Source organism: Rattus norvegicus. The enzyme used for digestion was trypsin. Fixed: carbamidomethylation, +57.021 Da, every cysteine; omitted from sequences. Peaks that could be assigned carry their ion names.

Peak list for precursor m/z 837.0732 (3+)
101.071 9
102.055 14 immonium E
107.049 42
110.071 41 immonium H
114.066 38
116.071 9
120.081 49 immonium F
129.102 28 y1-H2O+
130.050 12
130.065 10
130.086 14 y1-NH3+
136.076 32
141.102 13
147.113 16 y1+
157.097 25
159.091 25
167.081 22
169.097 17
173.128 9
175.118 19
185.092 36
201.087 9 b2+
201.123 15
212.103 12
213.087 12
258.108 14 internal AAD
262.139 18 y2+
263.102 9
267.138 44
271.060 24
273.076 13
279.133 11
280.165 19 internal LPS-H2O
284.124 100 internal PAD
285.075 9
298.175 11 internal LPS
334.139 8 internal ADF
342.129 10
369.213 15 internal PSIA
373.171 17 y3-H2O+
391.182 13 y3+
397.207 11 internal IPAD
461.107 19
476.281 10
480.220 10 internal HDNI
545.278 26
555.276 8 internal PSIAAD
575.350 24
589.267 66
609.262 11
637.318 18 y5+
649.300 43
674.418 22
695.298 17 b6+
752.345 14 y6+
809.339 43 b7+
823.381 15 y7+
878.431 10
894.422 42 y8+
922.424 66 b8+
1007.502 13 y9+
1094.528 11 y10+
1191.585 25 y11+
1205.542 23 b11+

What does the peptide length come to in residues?
Number of residues: 23.

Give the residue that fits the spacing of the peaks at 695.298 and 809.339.
The spacing of 114.041 matches asparagine (N), whose residue mass is 114.043.

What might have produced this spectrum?
AEIEHDNIPADLPSIAADFVEDK
Confidence: confident